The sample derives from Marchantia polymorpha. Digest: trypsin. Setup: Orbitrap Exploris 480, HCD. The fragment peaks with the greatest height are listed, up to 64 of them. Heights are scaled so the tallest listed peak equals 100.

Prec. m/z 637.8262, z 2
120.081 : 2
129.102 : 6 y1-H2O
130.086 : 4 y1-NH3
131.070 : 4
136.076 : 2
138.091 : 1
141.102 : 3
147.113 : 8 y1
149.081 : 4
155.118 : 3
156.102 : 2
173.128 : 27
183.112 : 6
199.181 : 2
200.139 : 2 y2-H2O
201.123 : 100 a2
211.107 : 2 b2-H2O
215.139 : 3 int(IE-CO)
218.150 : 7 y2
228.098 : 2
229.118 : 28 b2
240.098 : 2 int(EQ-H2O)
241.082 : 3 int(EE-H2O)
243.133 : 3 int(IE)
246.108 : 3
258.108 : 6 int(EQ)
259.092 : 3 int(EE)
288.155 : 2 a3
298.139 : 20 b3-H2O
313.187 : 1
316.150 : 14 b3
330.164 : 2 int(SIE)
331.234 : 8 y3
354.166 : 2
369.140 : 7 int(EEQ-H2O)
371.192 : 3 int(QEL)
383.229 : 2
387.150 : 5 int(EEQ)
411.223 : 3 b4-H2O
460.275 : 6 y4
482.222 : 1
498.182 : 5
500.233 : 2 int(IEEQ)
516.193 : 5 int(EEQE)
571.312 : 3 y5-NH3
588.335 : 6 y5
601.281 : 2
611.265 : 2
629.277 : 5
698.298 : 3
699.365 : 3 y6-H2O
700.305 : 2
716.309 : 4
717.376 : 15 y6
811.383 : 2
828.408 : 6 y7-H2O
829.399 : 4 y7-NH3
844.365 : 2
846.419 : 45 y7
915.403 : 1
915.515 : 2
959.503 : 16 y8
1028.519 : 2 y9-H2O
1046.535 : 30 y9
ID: DLSIEEQELAK
Probability: 99%
Modifications: none
Monoisotopic mass: 1273.6402 Da
Intensity explained: 80%
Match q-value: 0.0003
From protein: Ig-like domain-containing protein (MARPO_0023s0068, A0A2R6XCJ3)
Position in protein: 620-630
Species: Marchantia polymorpha